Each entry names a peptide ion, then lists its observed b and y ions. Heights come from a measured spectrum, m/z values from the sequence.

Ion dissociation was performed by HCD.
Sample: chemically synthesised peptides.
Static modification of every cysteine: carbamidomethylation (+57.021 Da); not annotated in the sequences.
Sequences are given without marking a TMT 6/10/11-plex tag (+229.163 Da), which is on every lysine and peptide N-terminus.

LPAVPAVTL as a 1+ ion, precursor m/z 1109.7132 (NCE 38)
877.571	1 b7
778.502	5 b6
707.465	1 b5
610.413	38 b4
511.344	92 b3
500.308	10 y5
440.307	18 b2
343.254	100 b1
332.218	2 y3
233.150	5 y2

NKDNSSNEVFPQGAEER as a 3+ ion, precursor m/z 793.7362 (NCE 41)
1563.703	2 y14
1362.628	1 y12
1347.690	2 b8
1275.596	1 y11
1218.648	5 b7
1161.553	4 y10
1104.605	2 b6
1032.511	7 y9
933.442	13 y8
930.541	5 b4
816.498	14 b3
797.417	1 b10++
786.374	41 y7
723.883	2 b9++
701.471	2 b2
689.321	14 y6
674.349	25 b8++
609.828	48 b7++
561.263	29 y5
552.806	23 b6++
509.290	22 b5++
504.241	8 y4
465.774	26 b4++
433.204	6 y3
408.753	78 b3++
393.691	1 y7++
351.239	8 b2++
344.213	34 b1
304.162	66 y2
175.119	100 y1

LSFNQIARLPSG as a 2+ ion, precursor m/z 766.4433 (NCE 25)
636.885	100 b9++
580.343	50 b8++
343.254	50 b1
260.124	50 y3

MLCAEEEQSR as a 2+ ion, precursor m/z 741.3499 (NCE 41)
1121.489	27 y9
1092.490	14 b7
1008.405	22 y8
963.448	33 b6
848.374	24 y7
834.405	56 b5
777.337	10 y6
705.363	44 b4
648.295	27 y5
634.325	65 b3
519.252	39 y4
474.295	46 b2
390.210	41 y3
361.211	100 b1
262.151	17 y2
175.119	85 y1

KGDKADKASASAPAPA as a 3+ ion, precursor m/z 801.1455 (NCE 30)
1302.798	2 b6
1108.164	67 b14++
1099.631	6 y10
1072.646	6 b13++
1024.120	50 b12++
988.601	17 b11++
945.085	9 b10++
909.566	4 b9++
866.050	4 b8++
830.532	2 b7++
821.980	7 y13++
759.477	11 b3
651.903	22 b6++
426.235	4 y5
380.242	6 b3++
355.198	17 y4
258.145	4 y3
187.108	100 y2

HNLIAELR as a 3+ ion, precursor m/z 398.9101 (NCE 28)
714.451	3 y6
601.367	41 y5
594.356	28 b3
488.283	100 y4
481.272	51 b2
417.246	13 y3
389.742	2 b5++
367.229	30 b1
354.224	4 b4++
301.187	2 y5++
297.682	64 b3++
288.203	43 y2
244.645	2 y4++
241.140	98 b2++
184.118	5 b1++
175.119	10 y1

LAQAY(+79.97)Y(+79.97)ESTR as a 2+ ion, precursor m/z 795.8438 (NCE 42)
1248.433	3 y9
1228.489	1 b7
1099.446	3 b6
1049.338	5 y7
978.301	2 y6
856.417	21 b5
735.271	6 y5
613.387	49 b4
542.350	59 b3
492.241	10 y4
414.291	62 b2
363.199	50 y3
343.254	100 b1
276.167	31 y2
175.119	88 y1

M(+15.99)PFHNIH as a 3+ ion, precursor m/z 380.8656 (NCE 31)
621.327	15 b3
520.263	28 y4
474.258	5 b2
436.718	9 b5++
383.204	29 y3
382.696	8 y6++
379.696	11 b4++
377.206	77 b1
269.161	10 y2
260.635	34 y4++
156.077	100 y1

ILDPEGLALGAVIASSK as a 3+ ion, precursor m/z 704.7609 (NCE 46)
1279.746	1 b11
1208.709	2 b10
1038.603	18 b8
967.566	16 b7
961.588	3 y8
904.567	1 y7
854.482	100 b6
833.529	3 y6
797.461	12 b5
734.461	17 y5
668.418	6 b4
621.377	31 y4
573.358	1 y10++
571.365	76 b3
550.340	31 y3
463.308	17 y2
456.338	9 b2
376.276	19 y1
343.254	11 b1

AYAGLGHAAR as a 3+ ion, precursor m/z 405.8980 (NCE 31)
762.435	26 b6
752.416	3 y8
705.413	12 b5
681.379	10 y7
624.358	7 y6
592.329	100 b4
535.308	26 b3
511.274	65 y5
464.271	35 b2
454.252	23 y4
450.250	3 b7++
317.193	54 y3
312.682	7 y6++
301.207	13 b1
256.140	30 y5++
246.156	13 y2
227.630	44 y4++
175.119	30 y1

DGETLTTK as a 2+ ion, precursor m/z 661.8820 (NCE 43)
978.567	24 y7
947.488	4 b7
921.545	2 y6
846.441	5 b6
792.503	4 y5
745.393	8 b5
691.455	6 y4
632.309	11 b4
578.371	20 y3
531.261	9 b3
477.323	17 y2
402.219	3 b2
376.276	20 y1
345.197	100 b1

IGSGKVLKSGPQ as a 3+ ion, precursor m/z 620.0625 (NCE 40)
1113.740	4 b7
1000.656	8 b6
957.593	16 y7
901.587	7 b5
858.525	21 y6
808.029	3 b10++
779.518	7 b9++
758.467	45 y11++
745.441	28 y5
736.002	5 b8++
729.956	21 y10++
686.440	9 y9++
657.929	24 y8++
557.373	24 b7++
544.329	6 b4
500.831	27 b6++
451.297	26 b5++
400.276	21 b2
388.183	9 y4
343.254	72 b1
301.151	19 y3
244.129	100 y2
147.076	18 y1